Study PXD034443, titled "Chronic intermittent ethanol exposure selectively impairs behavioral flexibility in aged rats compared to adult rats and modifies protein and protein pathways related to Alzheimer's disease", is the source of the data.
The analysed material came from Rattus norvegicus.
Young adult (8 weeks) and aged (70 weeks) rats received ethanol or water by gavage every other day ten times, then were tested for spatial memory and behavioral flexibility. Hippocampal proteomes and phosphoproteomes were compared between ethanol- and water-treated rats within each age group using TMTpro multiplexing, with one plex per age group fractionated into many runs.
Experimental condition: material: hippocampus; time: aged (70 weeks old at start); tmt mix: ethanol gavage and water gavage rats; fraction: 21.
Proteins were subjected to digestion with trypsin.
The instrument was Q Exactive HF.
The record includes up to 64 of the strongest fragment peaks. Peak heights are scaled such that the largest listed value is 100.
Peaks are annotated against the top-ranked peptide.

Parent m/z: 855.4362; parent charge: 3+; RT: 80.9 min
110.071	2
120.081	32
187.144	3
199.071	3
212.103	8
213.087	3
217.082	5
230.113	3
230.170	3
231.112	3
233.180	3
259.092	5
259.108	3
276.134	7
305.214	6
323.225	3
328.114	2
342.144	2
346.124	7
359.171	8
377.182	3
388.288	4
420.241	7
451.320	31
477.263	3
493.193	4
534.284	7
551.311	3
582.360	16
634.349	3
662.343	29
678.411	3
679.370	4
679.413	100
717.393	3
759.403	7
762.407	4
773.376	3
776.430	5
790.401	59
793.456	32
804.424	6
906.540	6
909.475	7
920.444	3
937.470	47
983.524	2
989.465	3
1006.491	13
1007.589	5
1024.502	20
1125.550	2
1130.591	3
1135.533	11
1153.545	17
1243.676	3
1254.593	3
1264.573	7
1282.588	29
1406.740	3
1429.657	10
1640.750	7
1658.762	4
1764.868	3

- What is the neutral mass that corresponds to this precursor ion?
  Neutral mass = 3 × (m/z − 1.00728) = 2563.287 Da.

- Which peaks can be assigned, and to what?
  451.320 [y1 +K[TMTpro]], 582.360 [y2 +M], 679.413 [y3 +P], 793.456 [y4 +N], 906.540 [y5 +L], 1007.589 [y6 +T], 420.241 [b1 +[TMTpro]-D], 477.263 [b2 +G], 534.284 [b3 +G], 662.343 [b4 +Q], 790.401 [b5 +Q], 937.470 [b6 +F], 1024.502 [b7 +S], 1153.545 [b8 +E], 1282.588 [b9 +E], 1429.657 [b10 +F], 1658.762 [b12 +QT], 776.430 [y4-NH3], 773.376 [b5-NH3], 920.444 [b6-NH3], 1006.491 [b7-H2O], 1135.533 [b8-H2O], 1264.573 [b9-H2O], 1640.750 [b12-H2O], 634.349 [a4], 762.407 [a5], 909.475 [a6], 1125.550 [a8], 1254.593 [a9], 199.071 [int SE-H2O], 212.103 [int NP], 217.082 [int SE], 230.113 [int QT], 259.092 [int EE], 276.134 [int QF], 328.114 [int SEE-H2O], 346.124 [int SEE], 359.171 [int FQT-H2O], 377.182 [int FQT], 493.193 [int FSEE], 120.081 [immonium F], 305.214 [intact tag]

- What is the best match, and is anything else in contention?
  [TMTpro]-DGGQQFSEEFQTLNPMK[TMTpro] 99%

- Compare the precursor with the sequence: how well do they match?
  The expected m/z is 855.4364, making the error -0.2 ppm.

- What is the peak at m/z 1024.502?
  That's b7 at m/z 1024.502, in other words the first 7 residues (DGGQQFS), charge 1+.